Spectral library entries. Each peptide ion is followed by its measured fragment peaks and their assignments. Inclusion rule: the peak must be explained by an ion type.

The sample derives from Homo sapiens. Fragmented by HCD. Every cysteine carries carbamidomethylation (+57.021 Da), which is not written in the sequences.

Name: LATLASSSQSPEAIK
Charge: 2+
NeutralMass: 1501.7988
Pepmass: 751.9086
MZ: [147.1134, 157.1344, 173.0927, 185.1290, 187.1444, 215.1394, 216.0987, 260.1977, 268.1660, 286.1770, 298.1394, 357.2145, 381.2526, 399.2604, 452.2875, 557.3321, 644.3643, 859.4551, 946.4893, 1033.5194, 1104.5582, 1217.6376, 1318.6917]
rel: [193, 103, 46, 258, 244, 218, 57, 89, 464, 540, 88, 150, 197, 54, 47, 356, 244, 274, 509, 999, 928, 149, 125]
ion: ["y1", "a2", "int. AT", "b2", "int. TL-CO", "int. TL", "int. SQ", "y2", "b3-H2O", "b3", "int. PEA", "int. ATLA", "b4-H2O", "b4", "b5-H2O", "b6", "b7", "b9", "b10", "y10", "y11", "y12", "y13"]
Assignment confidence: 0.99